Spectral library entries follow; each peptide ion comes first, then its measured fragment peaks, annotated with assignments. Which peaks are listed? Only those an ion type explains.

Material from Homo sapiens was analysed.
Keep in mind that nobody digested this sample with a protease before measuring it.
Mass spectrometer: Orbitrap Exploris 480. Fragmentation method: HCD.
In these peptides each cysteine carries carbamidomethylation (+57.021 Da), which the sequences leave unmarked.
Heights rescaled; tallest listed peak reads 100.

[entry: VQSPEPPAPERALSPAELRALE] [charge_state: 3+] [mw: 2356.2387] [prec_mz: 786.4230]
Ion m/z;Relative;Annotation
130.050;6;y1-H2O
141.102;6;int. PA-CO
157.097;8;int. SP-CO
167.080;3;int. SP-H2O
169.097;7;int. PA
185.092;8;int. SP
198.088;3;int. QS-H2O
199.107;7;int. PE-CO
200.140;5;a2
201.087;4;int. AE
211.107;19;b2-NH3
216.099;8;int. QS
227.103;11;int. PE
228.134;48;b2
266.148;3;int. PPA
297.159;3;b3-H2O
298.138;7;b3-NH3
314.136;6;int. SPE
315.168;22;b3
601.367;10;y5
730.381;3;b14²⁺
770.392;4;b15-NH3²⁺
776.434;8;y14²⁺
778.902;9;b15²⁺
811.938;3;y15²⁺
860.467;19;y16²⁺
898.494;6;y8
900.487;12;y17-NH3²⁺
909.001;100;y17²⁺
973.514;7;y18²⁺
974.014;10;y18²⁺ 13C
985.523;7;y9
1022.049;57;y19²⁺
1022.547;81;y19²⁺ 13C
1056.552;3;y20-H2O²⁺
1057.058;6;y20-NH3²⁺
1065.571;81;y20²⁺
1121.079;6;y21-NH3²⁺
//
How sure: confident

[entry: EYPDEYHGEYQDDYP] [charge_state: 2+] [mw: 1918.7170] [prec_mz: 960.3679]
Ion m/z;Relative;Annotation
110.071;8;Imm-H
116.071;85;y1
136.076;100;Imm-Y
265.118;49;a2
275.103;5;b2-H2O
279.134;16;y2
293.114;7;b2
359.118;7;int. QDD
487.192;4;b8-H2O²⁺
505.196;4;b4
642.250;10;b10²⁺
699.277;3;y11-H2O²⁺
757.287;3;y12-NH3²⁺
916.357;3;b7-H2O
934.350;5;b7
991.364;9;b8
1102.395;7;b9-H2O
1120.427;8;b9
1265.470;5;b10-H2O
1283.497;3;b10
1512.546;6;y12-H2O
1513.559;7;y12-NH3
1623.619;8;b13-H2O
1624.570;9;b13-NH3
1641.599;11;b13
//
How sure: confident

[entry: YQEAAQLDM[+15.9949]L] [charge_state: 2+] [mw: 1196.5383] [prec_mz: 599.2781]
Ion m/z;Relative;Annotation
132.102;13;y1
136.076;100;Imm-Y
215.139;17;y2-CH4SO
272.124;4;int. EAA
275.104;9;b2-NH3
279.138;23;y2
292.129;37;b2
329.146;8;int. QEA
330.167;9;y3-CH4SO
376.153;9;y3-H2O
394.164;6;y3
400.183;8;int. QEAA
421.170;16;b3
489.233;4;y4-H2O
492.201;6;b4
507.245;4;y4
674.286;4;b6-NH3
691.291;7;b6
919.425;6;b8
//
How sure: confident

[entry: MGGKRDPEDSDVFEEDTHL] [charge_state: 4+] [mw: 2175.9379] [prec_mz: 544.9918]
Ion m/z;Relative;Annotation
110.071;23;Imm-H
120.081;100;Imm-F
132.103;3;y1
251.150;3;y2-H2O
269.161;13;y2
370.208;8;y3
483.180;3;int. EDTH
485.230;8;y4
493.724;5;b9²⁺
528.228;4;b10-H2O²⁺
585.749;6;b11-H2O²⁺
594.752;59;b11²⁺
596.264;6;y10²⁺
614.271;12;y5
644.286;16;b12²⁺
645.309;11;b6
725.311;8;y6-H2O
743.319;13;y6
890.375;3;y7
1188.505;6;b11
//
How sure: confident

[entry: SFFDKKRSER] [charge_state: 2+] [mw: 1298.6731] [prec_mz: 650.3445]
Ion m/z;Relative;Annotation
112.087;5;Imm-R-NH3
120.081;16;Imm-F
157.109;5;y1-H2O
158.093;2;y1-NH3
175.119;49;y1
207.113;33;a2
235.108;17;b2
244.129;3;int. DK
257.198;1;int. KK
304.162;2;y2
338.201;1;y5²⁺
373.182;2;y3-H2O
382.176;2;b3
391.194;9;y3
393.241;2;y6-H2O²⁺
393.734;9;y6-NH3²⁺
402.246;100;y6²⁺
451.246;4;y7-NH3²⁺
459.759;6;y7²⁺
497.203;2;b4
519.293;1;int. FDKK
524.780;11;y8-NH3²⁺
530.269;5;y4-NH3
533.293;9;y8²⁺
547.290;3;y4
563.283;3;b9²⁺
598.317;5;y9-NH3²⁺
606.824;3;y9²⁺
641.336;36;prec-H2O²⁺
641.832;89;prec-NH3²⁺
658.364;8;y5-NH3
675.394;4;y5
753.386;2;b6
786.461;6;y6-NH3
803.493;2;y6
891.479;2;b7-H2O
901.485;8;y7-NH3
909.493;5;b7
918.511;3;y7
996.516;1;b8
1048.549;10;y8-NH3
1065.576;3;y8
1097.578;8;a9
1107.564;2;b9-H2O
1108.544;3;b9-NH3
1125.568;26;b9
//
How sure: confident